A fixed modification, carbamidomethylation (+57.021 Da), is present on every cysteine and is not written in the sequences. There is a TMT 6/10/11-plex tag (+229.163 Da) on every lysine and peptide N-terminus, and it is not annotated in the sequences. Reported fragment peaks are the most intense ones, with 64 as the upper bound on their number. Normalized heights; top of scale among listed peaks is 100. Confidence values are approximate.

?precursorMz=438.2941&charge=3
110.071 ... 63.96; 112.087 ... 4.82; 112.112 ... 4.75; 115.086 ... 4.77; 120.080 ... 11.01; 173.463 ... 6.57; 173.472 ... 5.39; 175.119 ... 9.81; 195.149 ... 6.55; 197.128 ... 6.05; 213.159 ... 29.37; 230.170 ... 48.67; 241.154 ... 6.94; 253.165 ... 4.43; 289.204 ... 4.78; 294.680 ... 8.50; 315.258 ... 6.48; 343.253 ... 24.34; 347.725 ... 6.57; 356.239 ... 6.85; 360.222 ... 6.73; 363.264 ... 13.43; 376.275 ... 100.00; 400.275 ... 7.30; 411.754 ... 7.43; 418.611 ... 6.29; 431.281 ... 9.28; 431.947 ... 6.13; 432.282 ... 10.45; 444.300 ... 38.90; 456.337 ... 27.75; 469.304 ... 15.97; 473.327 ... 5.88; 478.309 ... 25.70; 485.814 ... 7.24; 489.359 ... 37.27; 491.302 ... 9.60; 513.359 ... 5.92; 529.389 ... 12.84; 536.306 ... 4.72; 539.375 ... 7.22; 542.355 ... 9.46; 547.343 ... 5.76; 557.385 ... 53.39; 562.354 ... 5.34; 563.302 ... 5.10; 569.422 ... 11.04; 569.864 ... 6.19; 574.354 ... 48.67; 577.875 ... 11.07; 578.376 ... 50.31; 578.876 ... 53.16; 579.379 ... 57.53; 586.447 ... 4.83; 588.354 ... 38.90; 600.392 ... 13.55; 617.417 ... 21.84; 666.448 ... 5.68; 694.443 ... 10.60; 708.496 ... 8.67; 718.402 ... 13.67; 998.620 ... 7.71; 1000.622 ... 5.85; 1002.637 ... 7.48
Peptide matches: {"LILRPDK": "99%"}
PTMs: only the fixed ones; Molecular formula: C55[13C]8H111N13[15N]2O14; Theoretical neutral mass: 1311.8644 Da; Bond coverage: 6 of 6; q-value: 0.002; Protein's organism: Chaetomium thermophilum
Ions assigned: {"112.087": "imm R-NH3", "230.170": "whole tag", "294.680": "y(3)(2+)", "315.258": "a(1)", "343.253": "b(1)", "363.264": "b(4)(2+)", "376.275": "y(1)", "456.337": "b(2)", "469.304": "b(6)(2+)", "485.814": "y(6)(2+)", "491.302": "y(2)", "569.422": "b(3)", "588.354": "y(3)", "708.496": "b(4)-NH3"}

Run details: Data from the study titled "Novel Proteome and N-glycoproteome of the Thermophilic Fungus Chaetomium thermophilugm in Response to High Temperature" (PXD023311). The analysed material came from Thermochaetoides thermophila. The sample: strain: CGMCC 3.17990; material: mycelium; medium: CCM medium; time: 3 days growth; temperature: 30, 50 and 55 °C mixed in one TMT set; fraction: 11. enzyme=trypsin. Acquired on Q Exactive Plus with HCD.